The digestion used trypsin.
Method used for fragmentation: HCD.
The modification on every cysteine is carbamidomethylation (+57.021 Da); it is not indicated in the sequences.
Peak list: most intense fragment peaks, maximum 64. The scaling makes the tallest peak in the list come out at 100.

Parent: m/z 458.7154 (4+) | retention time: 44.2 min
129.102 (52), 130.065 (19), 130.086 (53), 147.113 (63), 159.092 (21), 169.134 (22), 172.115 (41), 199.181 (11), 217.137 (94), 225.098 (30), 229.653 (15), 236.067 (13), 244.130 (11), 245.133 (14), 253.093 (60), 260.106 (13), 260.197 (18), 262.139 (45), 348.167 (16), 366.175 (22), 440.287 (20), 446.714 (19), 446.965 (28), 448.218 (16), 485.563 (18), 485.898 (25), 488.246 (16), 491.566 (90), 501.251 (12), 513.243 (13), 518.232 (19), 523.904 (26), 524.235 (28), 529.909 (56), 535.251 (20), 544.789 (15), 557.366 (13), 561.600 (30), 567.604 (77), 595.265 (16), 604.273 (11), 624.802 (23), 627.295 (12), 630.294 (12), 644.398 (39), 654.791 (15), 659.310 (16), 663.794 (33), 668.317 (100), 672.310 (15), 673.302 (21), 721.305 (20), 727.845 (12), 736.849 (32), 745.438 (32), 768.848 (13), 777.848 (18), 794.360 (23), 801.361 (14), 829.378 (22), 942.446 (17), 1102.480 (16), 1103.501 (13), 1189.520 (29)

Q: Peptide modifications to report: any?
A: No.

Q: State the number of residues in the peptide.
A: Length: 14 residues.

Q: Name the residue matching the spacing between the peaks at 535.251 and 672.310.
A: Subtraction gives 137.059, which matches the residue mass of histidine (H) (137.059).

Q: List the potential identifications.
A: MLDHSCLFRHSWDK (almost certain)

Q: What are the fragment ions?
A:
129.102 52 y1-H2O
130.065 19 unknown
130.086 53 y1-NH3
147.113 63 y1
159.092 21 imm. W
169.134 22 unknown
172.115 41 unknown
199.181 11 unknown
217.137 94 a2
225.098 30 int(HS)
229.653 15 unknown
236.067 13 unknown
244.130 11 y2-H2O
245.133 14 b2
253.093 60 int(DH)
260.106 13 unknown
260.197 18 unknown
262.139 45 y2
348.167 16 unknown
366.175 22 int(LDH)
440.287 20 unknown
446.714 19 unknown
446.965 28 unknown
448.218 16 y3
485.563 18 unknown
485.898 25 unknown
488.246 16 y7++
491.566 90 y11+++
501.251 12 unknown
513.243 13 unknown
518.232 19 unknown
523.904 26 unknown
524.235 28 b12+++
529.909 56 y12+++
535.251 20 y4
544.789 15 y8++
557.366 13 unknown
561.600 30 unknown
567.604 77 y13+++
595.265 16 unknown
604.273 11 unknown
624.802 23 y9++
627.295 12 unknown
630.294 12 unknown
644.398 39 unknown
654.791 15 unknown
659.310 16 y10-H2O++
663.794 33 unknown
668.317 100 y10++
672.310 15 y5
673.302 21 unknown
721.305 20 unknown
727.845 12 y11-H2O++
736.849 32 y11++
745.438 32 unknown
768.848 13 unknown
777.848 18 unknown
794.360 23 y12++
801.361 14 unknown
829.378 22 unknown
942.446 17 unknown
1102.480 16 unknown
1103.501 13 unknown
1189.520 29 unknown

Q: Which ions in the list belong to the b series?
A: b2 and b12.

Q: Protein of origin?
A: Zinc finger CCHC domain-containing protein 7 (ZCCHC7, Q8N3Z6), residues 291 to 304.

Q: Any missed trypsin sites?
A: 1 altogether: after R9.